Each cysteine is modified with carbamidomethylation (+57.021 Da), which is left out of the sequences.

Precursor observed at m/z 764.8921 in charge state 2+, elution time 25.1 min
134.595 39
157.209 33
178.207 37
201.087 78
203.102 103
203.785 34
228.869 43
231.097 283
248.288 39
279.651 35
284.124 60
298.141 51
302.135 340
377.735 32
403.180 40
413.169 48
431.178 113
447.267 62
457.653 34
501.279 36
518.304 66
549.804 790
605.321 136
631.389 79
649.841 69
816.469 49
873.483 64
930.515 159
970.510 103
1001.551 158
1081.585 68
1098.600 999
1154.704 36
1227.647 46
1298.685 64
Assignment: TEAEPAGGGQLAGSRK
Assignment confidence: very strong
Molecular formula: C62H105N21O24; Theoretical neutral mass: 1527.7641 Da; Mass error: +3.6 ppm; Matched intensity: 89%; Neutral mass: 1527.770 Da; Stretches of unproven order: T1-E2, G9-Q10, G13-K16
Assignments: [(1098.600, "y12"), (549.804, "y12^2"), (302.135, "b3"), (231.097, "b2"), (930.515, "y10"), (1001.551, "y11"), (605.321, "y13-H2O^2"), (431.178, "b4"), (203.102, "a2"), (631.389, "y6"), (201.087, "internal EA"), (649.841, "y14^2"), (1081.585, "y12-NH3"), (518.304, "y5"), (873.483, "y9"), (1298.685, "y14"), (447.267, "y4"), (284.124, "b3-H2O"), (298.141, "internal AEP"), (816.469, "y8"), (413.169, "b4-H2O"), (1227.647, "y13"), (403.180, "a4"), (501.279, "y11^2")]

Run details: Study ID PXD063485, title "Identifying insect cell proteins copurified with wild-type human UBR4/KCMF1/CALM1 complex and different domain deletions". The sample under study is from Trichoplusia ni. Sample details: strain: High Five cells; material: purified recombinant human UBR4/KCMF1/CALM1 complex with copurified insect proteins; extract: HisTrap affinity and size-exclusion purification. enzyme=trypsin. Instrument: Orbitrap Exploris 480; fragmentation: HCD.